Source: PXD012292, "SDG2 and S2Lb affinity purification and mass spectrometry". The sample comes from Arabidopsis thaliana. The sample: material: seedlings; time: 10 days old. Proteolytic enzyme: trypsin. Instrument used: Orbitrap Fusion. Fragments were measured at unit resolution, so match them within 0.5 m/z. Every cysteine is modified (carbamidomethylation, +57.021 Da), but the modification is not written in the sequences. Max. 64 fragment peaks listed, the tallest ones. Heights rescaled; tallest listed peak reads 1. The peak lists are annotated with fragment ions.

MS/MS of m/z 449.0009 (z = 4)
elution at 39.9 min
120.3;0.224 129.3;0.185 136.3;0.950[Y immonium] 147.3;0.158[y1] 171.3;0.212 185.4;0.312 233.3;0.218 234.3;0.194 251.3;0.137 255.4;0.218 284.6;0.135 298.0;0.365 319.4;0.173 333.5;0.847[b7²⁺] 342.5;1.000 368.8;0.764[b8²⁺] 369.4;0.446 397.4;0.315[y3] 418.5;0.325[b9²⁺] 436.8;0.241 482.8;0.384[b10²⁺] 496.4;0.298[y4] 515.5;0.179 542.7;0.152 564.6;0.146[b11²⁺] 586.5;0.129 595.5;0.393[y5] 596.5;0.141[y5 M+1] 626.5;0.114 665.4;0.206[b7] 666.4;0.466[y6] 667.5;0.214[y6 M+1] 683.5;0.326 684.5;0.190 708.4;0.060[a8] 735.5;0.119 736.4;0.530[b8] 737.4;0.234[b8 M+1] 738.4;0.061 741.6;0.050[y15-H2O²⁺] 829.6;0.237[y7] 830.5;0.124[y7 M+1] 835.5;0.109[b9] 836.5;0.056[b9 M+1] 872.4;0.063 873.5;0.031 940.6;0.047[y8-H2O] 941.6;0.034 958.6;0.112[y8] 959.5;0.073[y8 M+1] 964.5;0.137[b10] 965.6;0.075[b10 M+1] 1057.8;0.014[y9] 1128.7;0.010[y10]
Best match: RHSGVGAAVEYAVVHLK - 99%
Modified residues: none
Precursor error: +0.1 ppm
Matched intensity: 58%
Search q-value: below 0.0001
Stretches of unproven order: R1-A7, H15-L16